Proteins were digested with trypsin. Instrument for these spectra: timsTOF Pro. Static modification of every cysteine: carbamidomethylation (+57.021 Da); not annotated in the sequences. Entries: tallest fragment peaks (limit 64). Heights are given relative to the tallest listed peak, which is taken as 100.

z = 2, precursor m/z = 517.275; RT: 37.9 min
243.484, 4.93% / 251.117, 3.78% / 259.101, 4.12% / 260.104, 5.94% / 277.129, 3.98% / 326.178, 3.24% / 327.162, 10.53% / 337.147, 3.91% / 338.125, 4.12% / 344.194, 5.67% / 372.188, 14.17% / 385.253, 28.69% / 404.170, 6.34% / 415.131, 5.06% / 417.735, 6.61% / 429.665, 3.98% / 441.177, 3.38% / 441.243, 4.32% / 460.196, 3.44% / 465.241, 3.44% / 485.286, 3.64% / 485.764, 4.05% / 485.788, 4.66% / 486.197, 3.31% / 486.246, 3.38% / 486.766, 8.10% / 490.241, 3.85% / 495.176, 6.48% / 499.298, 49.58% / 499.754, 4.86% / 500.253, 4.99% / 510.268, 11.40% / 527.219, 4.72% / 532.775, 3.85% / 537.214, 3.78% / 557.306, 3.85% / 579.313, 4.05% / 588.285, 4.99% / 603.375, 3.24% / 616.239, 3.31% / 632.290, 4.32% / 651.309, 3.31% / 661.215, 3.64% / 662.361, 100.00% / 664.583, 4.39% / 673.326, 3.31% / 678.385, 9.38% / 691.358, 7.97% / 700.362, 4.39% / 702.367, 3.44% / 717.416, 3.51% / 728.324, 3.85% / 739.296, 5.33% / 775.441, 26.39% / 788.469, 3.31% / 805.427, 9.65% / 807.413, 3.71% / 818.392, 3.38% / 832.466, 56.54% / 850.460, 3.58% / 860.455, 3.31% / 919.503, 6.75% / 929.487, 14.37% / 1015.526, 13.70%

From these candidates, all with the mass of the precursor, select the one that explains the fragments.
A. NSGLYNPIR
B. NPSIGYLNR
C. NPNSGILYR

Candidate A.

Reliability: 99%
Annotated peaks:
385.253: y3 +PIR
499.298: y4 +N
662.361: y5 +Y
775.441: y6 +L
832.466: y7 +G
919.503: y8 +S
259.101: b3 +NSG
372.188: b4 +L
728.324: b7-H2O
344.194: a4